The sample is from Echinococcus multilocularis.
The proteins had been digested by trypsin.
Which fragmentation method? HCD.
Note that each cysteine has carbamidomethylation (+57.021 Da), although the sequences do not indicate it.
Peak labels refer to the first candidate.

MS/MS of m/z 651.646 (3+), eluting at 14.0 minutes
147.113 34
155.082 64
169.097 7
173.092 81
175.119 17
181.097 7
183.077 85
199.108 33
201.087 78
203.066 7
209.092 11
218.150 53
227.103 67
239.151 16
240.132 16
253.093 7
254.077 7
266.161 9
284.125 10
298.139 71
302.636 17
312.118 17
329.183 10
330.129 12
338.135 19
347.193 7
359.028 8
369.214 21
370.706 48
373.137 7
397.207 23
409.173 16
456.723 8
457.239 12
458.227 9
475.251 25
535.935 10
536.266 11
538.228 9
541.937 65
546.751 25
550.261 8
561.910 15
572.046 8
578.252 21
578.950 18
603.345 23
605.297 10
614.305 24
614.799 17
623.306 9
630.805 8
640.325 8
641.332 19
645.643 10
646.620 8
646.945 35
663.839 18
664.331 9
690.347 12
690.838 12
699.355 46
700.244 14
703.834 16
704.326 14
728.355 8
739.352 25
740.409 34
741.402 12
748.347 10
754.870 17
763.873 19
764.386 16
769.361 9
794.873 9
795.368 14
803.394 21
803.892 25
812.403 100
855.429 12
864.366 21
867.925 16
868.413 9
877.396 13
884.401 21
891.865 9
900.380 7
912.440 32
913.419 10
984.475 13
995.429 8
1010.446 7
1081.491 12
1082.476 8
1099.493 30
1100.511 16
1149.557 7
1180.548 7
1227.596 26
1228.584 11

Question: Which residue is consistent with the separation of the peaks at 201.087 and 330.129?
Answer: Observed 129.042, residue mass 129.043, matched to glutamate (E).

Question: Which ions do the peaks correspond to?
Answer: y1 = 147.113; y2 = 218.150; y3 = 347.193; y4 = 475.251; y5 = 603.345; y6 = 740.409; y6(2+) = 370.706; y7 = 855.429; y8 = 984.475; y9 = 1099.493; y10 = 1227.596; y10(2+) = 614.305; y11(2+) = 663.839; y12(2+) = 699.355; y13(2+) = 763.873; y14(2+) = 812.403; y14(3+) = 541.937; y16(2+) = 912.440; b2 = 201.087; b3 = 330.129; y3-18 = 329.183; y4-18 = 457.239; y4-17 = 458.227; y9-18 = 1081.491; y9-17 = 1082.476; y10-18(2+) = 605.297; y12-18(2+) = 690.347; y12-17(2+) = 690.838; y13-18(2+) = 754.870; y14-18(2+) = 803.394; y14-17(2+) = 803.892; y15-18(2+) = 867.925; y15-17(2+) = 868.413; b2-18 = 183.077; b3-18 = 312.118; b4-18 = 409.173; b14-18(2+) = 794.873; a2 = 173.092; precursor-18(3+) = 645.643; internal-EP-28 = 199.108; internal-EP-18 = 209.092; internal-EP = 227.103; internal-DH = 253.093; internal-HK = 266.161; internal-AEP = 298.139; internal-PEAV = 397.207; b14-18(2+)+i = 795.368

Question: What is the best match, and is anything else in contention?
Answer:
#1 EAEPEAVKDEDHKQEAK (prob. 99%)